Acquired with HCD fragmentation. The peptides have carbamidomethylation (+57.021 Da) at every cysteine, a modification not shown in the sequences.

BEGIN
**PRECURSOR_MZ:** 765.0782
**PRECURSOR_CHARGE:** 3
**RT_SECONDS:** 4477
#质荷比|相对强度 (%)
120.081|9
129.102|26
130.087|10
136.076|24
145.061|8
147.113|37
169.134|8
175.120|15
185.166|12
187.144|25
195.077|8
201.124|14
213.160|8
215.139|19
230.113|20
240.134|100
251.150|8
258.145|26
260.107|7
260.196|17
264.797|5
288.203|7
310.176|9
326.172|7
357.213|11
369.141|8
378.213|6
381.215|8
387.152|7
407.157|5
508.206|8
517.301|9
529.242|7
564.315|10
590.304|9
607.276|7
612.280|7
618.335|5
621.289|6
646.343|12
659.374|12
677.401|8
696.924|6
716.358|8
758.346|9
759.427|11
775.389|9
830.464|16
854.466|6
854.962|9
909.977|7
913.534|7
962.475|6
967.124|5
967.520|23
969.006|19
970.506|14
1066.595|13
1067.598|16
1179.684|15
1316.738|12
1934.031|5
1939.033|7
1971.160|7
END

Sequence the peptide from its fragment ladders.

The precursor, m/z 765.0782 with charge state 3+, has neutral mass 2292.213 Da.

y-ion series, C-terminus onward, starting at 19.018 (water plus a proton):
y1 147.113: +128.095 = K
y2 260.196: +113.083 = L/I
y4 517.301: +257.105 = possibly A + W, or E + Q (order not shown)
y5 646.343: +129.042 = E
y6 759.427: +113.084 = L/I
y7 830.464: +71.037 = A
y8 967.520: +137.056 = H
y9 1066.595: +99.075 = V
y10 1179.684: +113.089 = L/I
y11 1316.738: +137.054 = H
Interval from the last y ion to the full peptide (MH+): 976.48 = a stretch that the mass alone does not identify

b series (read from the N-terminus; start 1.007, a proton):
b(n) 145.061: +144.054 = possibly G + S (order not shown)
b(n) 258.145: +113.084 = L/I
b(n) 357.213: +99.068 = V

Given the precursor mass, the b ion at 357.213 and the y ion at 1316.738 break bonds that are 620.28 apart: a stretch that the mass alone does not identify

Result: {144.054}LV{620.28}HLVHALE{257.105}LK, incomplete where a mass is shown. L stands for leucine or isoleucine, which have the same mass.

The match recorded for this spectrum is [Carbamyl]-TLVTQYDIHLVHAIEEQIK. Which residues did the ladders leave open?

- [Carbamyl]-T: calculated 144.053, observed 144.054
- TQYDI: calculated 620.281, observed 620.28
- EQ: calculated 257.101, observed 257.105
Whole peptide: calculated 2292.211 Da, measured 2292.213.

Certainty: very high, 99%
Labelled peaks:
| m/z | ion |
|---|---|
| 129.10 | y1-H2O |
| 130.09 | y1-NH3 |
| 136.08 | Y immonium |
| 145.06 | b1 |
| 147.11 | y1 |
| 185.17 | LV-CO internal |
| 201.12 | VT internal |
| 213.16 | LV internal |
| 230.11 | TQ internal |
| 240.13 | b2-H2O |
| 251.15 | IH internal |
| 258.15 | b2 |
| 260.20 | y2 |
| 357.21 | b3 |
| 369.14 | EEQ-H2O internal |
| 387.15 | EEQ internal |
| 407.16 | QYD internal |
| 508.21 | TQYD internal |
| 517.30 | y4 |
| 529.24 | YDIH internal |
| 646.34 | y5 |
| 759.43 | y6 |
| 830.46 | y7 |
| 854.47 | y14++ |
| 854.96 | y14++ iso1 |
| 909.98 | y15-NH3++ |
| 967.52 | y8 |
| 969.01 | y16++ |
| 1066.60 | y9 |
| 1067.60 | y9 iso1 |
| 1179.68 | y10 |
| 1316.74 | y11 |